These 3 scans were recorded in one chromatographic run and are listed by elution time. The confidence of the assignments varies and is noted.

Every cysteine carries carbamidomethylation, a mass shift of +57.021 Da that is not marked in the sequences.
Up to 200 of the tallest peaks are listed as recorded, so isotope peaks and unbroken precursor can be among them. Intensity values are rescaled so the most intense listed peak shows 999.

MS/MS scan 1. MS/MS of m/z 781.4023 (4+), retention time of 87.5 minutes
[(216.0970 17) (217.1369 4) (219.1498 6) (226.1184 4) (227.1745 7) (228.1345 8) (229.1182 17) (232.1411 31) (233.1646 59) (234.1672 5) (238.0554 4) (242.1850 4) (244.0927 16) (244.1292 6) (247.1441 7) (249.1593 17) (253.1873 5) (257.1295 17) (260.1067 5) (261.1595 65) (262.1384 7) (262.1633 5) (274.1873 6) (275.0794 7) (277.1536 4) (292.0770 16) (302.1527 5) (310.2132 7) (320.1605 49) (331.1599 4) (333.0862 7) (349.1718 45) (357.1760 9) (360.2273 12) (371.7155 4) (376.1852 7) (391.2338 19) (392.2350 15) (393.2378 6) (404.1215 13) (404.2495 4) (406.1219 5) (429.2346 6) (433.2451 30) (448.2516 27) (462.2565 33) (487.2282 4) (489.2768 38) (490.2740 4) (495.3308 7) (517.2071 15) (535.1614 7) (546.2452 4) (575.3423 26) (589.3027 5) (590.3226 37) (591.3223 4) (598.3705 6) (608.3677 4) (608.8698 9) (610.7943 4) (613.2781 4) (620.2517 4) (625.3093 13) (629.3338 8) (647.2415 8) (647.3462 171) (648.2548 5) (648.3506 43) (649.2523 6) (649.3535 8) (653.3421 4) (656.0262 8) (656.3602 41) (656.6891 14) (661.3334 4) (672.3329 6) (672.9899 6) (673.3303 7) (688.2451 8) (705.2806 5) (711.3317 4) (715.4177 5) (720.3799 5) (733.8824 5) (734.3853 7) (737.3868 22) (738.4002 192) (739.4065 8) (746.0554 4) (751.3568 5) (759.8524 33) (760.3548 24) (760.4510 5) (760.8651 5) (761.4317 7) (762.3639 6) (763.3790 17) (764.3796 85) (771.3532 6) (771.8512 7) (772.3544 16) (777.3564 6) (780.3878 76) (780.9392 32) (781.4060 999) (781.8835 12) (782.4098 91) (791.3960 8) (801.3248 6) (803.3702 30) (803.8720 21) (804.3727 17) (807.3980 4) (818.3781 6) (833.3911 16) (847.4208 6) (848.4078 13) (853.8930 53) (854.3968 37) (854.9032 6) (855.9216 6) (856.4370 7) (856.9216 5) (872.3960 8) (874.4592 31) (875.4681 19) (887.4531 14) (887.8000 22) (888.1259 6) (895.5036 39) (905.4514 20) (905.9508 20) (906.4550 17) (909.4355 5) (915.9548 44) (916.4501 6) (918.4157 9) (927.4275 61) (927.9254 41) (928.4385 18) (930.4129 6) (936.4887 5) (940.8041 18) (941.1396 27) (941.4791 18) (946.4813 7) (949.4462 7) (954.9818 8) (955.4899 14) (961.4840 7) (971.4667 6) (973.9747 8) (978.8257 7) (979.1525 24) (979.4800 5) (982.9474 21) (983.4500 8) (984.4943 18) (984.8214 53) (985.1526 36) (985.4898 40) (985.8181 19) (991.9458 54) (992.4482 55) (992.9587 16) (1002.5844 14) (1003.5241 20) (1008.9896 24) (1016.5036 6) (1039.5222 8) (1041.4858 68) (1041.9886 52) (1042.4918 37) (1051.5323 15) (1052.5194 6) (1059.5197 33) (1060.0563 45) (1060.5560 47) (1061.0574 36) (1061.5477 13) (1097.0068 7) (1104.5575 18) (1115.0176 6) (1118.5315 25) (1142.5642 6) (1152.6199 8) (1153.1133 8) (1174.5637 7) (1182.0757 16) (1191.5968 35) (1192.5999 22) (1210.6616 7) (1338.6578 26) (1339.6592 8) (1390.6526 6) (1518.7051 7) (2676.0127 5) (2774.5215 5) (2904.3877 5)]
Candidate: AVMCNELGKPLVVEDKFSTENLGTSQVR at M+1
Confidence: 0.80
Next best: AVMCN(+0.98)ELGKPLVVEDKFSTENLGTSQVR, 0.10
Species: Nematostella vectensis
Marked peaks (first sequence):
y2	274.1873
b3	302.1527
int(PLV)	310.2132
int(NEL)	357.1760
y7-H2O(2+)	371.7155
int(CNE)	404.1215
int(MCN)	406.1219
y8-NH3(2+)	429.2346
y4	489.2768
int(CNEL)	517.2071
int(MCNE)	535.1614
y5	590.3226
y5 13C	591.3223
y6-H2O	629.3338
y6	647.3462
y6 13C	648.3506
y6 13C2	649.3535
y12-NH3(2+)	661.3334
b6-NH3	688.2451
b6	705.2806
y13(2+)	733.8824
y13(2+) 13C	734.3853
y14(2+)	791.3960
b7-NH3	801.3248
y15(2+)	855.9216
y8	874.4592
y8 13C	875.4681
y24(3+)	887.4531
y16(2+)	905.4514
y16(2+) 13C	905.9508
y16(2+) 13C2	906.4550
y25(3+)	940.8041
y25(3+) 13C	941.1396
y25(3+) 13C2	941.4791
y17-NH3(2+)	946.4813
y17(2+)	954.9818
y17(2+) 13C	955.4899
y26(3+)	984.4943
y26(3+) 13C	984.8214
y26(3+) 13C2	985.1526
y26(3+) 13C3	985.4898
y9	1003.5241
b19-NH3(2+)	1051.5323
y19(2+)	1060.0563
y19(2+) 13C	1060.5560
y19(2+) 13C2	1061.0574
y10	1104.5575
y21(2+)	1152.6199
y21(2+) 13C	1153.1133
y11-NH3	1174.5637
y11	1191.5968
y11 13C	1192.5999
y12	1338.6578
y12 13C	1339.6592

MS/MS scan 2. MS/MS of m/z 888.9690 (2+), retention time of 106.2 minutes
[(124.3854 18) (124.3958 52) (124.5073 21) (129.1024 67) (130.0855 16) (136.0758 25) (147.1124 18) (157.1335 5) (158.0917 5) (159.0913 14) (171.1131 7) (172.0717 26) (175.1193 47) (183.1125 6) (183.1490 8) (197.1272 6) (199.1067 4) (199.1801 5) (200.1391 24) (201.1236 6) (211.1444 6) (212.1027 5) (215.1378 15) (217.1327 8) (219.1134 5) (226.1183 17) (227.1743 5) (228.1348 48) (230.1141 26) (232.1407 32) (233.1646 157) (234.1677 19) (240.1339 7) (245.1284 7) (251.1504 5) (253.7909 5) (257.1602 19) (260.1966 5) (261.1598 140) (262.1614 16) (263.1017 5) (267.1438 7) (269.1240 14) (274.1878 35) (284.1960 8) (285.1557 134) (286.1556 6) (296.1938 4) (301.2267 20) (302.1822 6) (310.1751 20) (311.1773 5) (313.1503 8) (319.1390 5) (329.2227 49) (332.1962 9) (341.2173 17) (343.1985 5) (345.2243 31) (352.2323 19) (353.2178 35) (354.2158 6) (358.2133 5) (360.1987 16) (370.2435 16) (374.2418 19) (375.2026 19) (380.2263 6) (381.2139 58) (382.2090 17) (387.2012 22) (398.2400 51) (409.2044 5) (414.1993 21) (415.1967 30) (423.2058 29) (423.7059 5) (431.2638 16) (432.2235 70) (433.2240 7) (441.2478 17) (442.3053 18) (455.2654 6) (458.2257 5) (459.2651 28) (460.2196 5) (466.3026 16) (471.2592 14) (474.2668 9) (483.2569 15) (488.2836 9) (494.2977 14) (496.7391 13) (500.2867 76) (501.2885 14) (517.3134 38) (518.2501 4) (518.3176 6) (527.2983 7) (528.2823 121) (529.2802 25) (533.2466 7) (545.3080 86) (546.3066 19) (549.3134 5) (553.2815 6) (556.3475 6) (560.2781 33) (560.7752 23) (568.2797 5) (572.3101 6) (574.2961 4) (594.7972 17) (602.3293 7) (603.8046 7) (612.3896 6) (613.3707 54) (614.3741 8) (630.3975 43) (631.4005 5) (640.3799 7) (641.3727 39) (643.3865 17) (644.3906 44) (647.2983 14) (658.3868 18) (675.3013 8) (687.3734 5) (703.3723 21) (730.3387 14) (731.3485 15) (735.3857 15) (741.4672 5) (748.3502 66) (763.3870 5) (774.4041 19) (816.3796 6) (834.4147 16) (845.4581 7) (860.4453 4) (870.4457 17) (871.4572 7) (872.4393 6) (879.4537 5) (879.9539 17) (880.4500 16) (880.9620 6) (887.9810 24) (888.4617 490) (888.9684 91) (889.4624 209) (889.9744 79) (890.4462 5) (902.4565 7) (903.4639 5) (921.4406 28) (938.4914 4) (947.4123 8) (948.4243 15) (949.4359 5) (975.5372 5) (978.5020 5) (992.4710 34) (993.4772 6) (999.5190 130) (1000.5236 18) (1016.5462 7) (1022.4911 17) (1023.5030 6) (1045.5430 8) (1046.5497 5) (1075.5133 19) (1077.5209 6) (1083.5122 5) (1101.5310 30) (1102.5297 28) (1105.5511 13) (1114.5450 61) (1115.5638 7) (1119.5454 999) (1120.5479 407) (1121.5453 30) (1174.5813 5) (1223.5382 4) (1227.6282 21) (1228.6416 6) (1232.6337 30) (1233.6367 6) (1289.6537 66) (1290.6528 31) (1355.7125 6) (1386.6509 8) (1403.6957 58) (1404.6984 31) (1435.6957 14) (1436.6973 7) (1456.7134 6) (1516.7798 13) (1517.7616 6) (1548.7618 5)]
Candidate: unknown

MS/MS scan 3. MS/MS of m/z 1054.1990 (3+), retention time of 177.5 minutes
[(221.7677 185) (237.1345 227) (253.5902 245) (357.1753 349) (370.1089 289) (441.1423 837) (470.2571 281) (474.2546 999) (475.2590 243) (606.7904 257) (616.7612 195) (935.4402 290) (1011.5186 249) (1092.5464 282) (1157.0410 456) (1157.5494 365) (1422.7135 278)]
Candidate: VHPMMPFGIMALNALICGILCMTLPETK at M+2
Confidence: 0.60
Next best: none found
Marked peaks:
b2	237.1345
y4	474.2546
y4 13C	475.2590
b11(2+)	606.7904
y9	1092.5464

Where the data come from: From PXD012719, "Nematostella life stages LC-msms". Sample: Nematostella vectensis. The proteins were cleaved with trypsin. Instrument: Q Exactive, HCD.